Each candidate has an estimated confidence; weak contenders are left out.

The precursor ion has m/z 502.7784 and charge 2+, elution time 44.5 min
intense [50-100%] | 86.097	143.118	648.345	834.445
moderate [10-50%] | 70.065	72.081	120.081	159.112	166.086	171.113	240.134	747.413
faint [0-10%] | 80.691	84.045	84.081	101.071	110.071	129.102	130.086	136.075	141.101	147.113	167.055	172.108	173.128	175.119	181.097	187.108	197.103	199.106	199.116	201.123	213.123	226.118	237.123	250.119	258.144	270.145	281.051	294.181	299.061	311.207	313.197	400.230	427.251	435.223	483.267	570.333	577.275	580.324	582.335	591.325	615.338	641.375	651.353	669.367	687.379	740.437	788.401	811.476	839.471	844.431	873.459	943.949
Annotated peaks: y1 +F 166.086, y2 +A 237.123, y4 +PT 435.223, y5 +R 591.325, y6 +G 648.345, y7 +V 747.413, y8 +S 834.445, b2 +GL 171.113, b3 +S 258.144, b6 +VGR 570.333, b9 +PTA 839.471, b3-H2O 240.134, a2 143.118, a9 811.476, int SV-CO 159.112, int LS-CO 173.128, int PT-H2O 181.097, int SV 187.108, int PT 199.106, int LS 201.123, int PTA 270.145, int VGR 313.197, int SVGR 400.230, imm. P 70.065, imm. V 72.081, imm. L/I 86.097, imm. F 120.081
Proposed peptide: GLSVGRPTAF, probability 99%
Modifications: none | Elemental formula: C45H73N13O13 | Precursor mass error: -2.8 ppm | Specificity: one end was not made by the enzyme | Order taken from the database: G1-L2, P7-T8

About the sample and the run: Source organism: Schistosoma mansoni. Recorded for this sample: material: esophageal fragment of adult worm; time: adult, 45 days after mouse infection. Proteolysis was carried out with trypsin. Instrument of acquisition: Q Exactive HF.